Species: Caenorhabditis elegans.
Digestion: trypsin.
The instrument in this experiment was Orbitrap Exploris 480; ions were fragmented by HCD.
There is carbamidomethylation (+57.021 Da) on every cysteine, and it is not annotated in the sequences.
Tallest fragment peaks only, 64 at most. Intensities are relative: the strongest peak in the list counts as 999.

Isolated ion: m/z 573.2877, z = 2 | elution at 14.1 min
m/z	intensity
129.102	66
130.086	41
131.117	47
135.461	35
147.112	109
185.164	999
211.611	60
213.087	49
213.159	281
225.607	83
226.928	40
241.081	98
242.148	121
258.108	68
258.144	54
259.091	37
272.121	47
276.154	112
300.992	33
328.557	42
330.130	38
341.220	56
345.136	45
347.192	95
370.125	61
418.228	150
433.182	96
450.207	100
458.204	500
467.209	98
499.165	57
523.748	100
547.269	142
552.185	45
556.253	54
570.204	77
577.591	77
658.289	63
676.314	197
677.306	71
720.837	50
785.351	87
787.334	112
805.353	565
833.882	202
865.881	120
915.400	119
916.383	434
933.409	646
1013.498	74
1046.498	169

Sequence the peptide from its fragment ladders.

The neutral mass is 1144.561 Da for the 2+ precursor at m/z 573.2877.

The y-ion series, read from the C-terminus, with a start of 19.018 (water plus a proton):
y1 147.112: +128.094 = K
y2 276.154: +129.042 = E
y3 347.192: +71.038 = A
y4 418.228: +71.036 = A
y5 547.269: +129.041 = E
y6 676.314: +129.045 = E
y7 805.353: +129.039 = E
y8 933.409: +128.056 = Q
y9 1046.498: +113.089 = L/I
From the final y ion to the whole peptide (MH+): 99.07 = V

b fragments, read from the N-terminus, starting with one proton (1.007):
b2 213.159: +212.152 = a mass that would fit L/I + V
b3 341.220: +128.061 = Q

The match is VLQEEEAAEK (calculated mass 1144.561 Da). Note that the steps do not separate L from I.

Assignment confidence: high, 99%
Fragment annotation: 129.102 y1-H2O, 130.086 y1-NH3, 147.112 y1, 185.164 a2, 213.159 b2, 241.081 internal EE-H2O, 242.148 internal LQ, 258.108 internal QE, 258.144 y2-H2O, 259.091 internal EE, 272.121 internal EAA, 276.154 y2, 330.130 internal EEA, 341.220 b3, 347.192 y3, 418.228 y4, 458.204 y8-H2O²⁺, 467.209 y8²⁺, 523.748 y9²⁺, 547.269 y5, 676.314 y6, 787.334 y7-H2O, 805.353 y7, 915.400 y8-H2O, 916.383 y8-NH3, 933.409 y8, 1046.498 y9